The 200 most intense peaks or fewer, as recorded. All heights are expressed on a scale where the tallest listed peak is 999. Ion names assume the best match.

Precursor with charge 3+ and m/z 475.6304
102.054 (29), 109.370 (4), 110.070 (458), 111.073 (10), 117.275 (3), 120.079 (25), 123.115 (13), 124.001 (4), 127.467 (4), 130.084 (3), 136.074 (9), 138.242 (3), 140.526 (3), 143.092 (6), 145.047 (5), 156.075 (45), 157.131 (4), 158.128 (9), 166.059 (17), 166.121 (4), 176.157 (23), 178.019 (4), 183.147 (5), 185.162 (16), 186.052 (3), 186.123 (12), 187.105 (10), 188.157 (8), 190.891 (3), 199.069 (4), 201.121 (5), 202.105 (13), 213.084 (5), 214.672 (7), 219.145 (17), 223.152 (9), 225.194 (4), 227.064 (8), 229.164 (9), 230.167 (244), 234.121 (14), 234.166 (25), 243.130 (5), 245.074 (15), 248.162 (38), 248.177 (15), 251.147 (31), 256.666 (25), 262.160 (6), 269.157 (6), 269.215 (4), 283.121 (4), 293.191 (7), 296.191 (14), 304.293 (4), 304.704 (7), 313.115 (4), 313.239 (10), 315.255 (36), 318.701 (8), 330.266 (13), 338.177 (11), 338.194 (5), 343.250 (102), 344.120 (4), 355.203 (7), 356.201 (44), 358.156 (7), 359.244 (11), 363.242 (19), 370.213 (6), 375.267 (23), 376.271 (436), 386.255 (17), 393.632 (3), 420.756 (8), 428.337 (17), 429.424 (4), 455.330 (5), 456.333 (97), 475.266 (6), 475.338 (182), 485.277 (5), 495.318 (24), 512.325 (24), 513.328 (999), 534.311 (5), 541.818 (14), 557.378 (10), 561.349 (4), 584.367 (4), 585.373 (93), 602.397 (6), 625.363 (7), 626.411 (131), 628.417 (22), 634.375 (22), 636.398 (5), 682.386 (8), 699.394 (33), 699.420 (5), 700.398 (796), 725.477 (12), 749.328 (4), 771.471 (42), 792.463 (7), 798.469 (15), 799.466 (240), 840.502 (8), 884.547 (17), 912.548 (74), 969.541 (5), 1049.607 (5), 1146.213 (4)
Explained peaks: y1 +K[TMT6plex] 376.271; y2 +H 513.328; y3 +L 626.411; y4 +V 725.477; y4 2+ 363.242; y5 +D 840.502; y5 2+ 420.756; y6 +E 969.541; y6 2+ 485.277; y7 2+ +I 541.818; b1 +[TMT6plex]-L 343.250; b2 +I 456.333; b3 +E 585.373; b4 +D 700.398; b5 +V 799.466; b6 +L 912.548; b7 +H 1049.607; y1-NH3 359.244; y2-H2O 495.318; b4-H2O 682.386; a1 315.255; a2 428.337; a3 557.378; a5 771.471; internal LH-CO 223.152; internal ED-H2O 227.064; internal IE 243.130; internal ED 245.074; internal LH 251.147; internal IED 358.156; immonium E 102.054; immonium H 110.070; tag ion 230.167; immonium H isotope 111.073
Proposed sequence: [TMT6plex]-LIEDVLHK[TMT6plex]
Conf.: near certain
Modified residues: a TMT 6/10/11-plex tag on the N-terminus and a TMT 6/10/11-plex tag on K8
Theoretical neutral mass: 1423.8804 Da
Explained intensity: 80%
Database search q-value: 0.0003
Organism: Nematostella vectensis
Order not shown by the fragments: none

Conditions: Sample from Nematostella vectensis. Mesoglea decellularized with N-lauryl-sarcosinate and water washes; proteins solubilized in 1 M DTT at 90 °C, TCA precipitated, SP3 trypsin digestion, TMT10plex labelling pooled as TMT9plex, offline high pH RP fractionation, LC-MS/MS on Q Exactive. Sample details: material: decellularized mesoglea (extracellular matrix). Digestion: trypsin. These spectra were measured on Q Exactive.